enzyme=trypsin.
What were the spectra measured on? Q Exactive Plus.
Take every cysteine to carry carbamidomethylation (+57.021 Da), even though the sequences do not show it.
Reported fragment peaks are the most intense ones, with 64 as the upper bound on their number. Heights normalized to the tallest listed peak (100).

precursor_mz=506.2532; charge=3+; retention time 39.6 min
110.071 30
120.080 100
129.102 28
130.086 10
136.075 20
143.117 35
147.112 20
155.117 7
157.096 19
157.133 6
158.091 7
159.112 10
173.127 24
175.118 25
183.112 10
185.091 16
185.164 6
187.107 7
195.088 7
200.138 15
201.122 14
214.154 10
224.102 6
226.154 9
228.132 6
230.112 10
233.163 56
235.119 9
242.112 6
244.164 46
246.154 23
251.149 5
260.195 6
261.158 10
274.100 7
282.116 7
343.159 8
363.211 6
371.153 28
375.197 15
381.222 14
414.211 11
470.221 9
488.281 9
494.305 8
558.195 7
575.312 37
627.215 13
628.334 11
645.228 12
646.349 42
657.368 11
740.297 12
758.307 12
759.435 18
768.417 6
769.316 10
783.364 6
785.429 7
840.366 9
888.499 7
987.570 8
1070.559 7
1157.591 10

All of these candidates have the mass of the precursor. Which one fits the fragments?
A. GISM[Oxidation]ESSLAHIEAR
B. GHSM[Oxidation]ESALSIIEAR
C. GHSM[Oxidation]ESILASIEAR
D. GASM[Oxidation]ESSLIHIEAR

C, peptide GHSM[Oxidation]ESILASIEAR.

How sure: very strong
Fragment matches: {"175.118": "y_1", "246.154": "y_2", "375.197": "y_3", "488.281": "y_4", "575.312": "y_5", "646.349": "y_6", "759.435": "y_7", "195.088": "b_2", "282.116": "b_3", "558.195": "b_5", "645.228": "b_6", "758.307": "b_7", "158.091": "y_1-NH3", "628.334": "y_6-H2O", "627.215": "b_6-H2O", "740.297": "b_7-H2O", "110.071": "imm H"}
Looks chimeric with: IFPSGEVQYLHPK (3+, m/z 505.60): y_1 147.112, y_2 244.164, b_2 261.158, y_3 381.222, y_4 494.305, y_5 657.368, y_6 785.429, y_9 1070.559, y_10 1157.591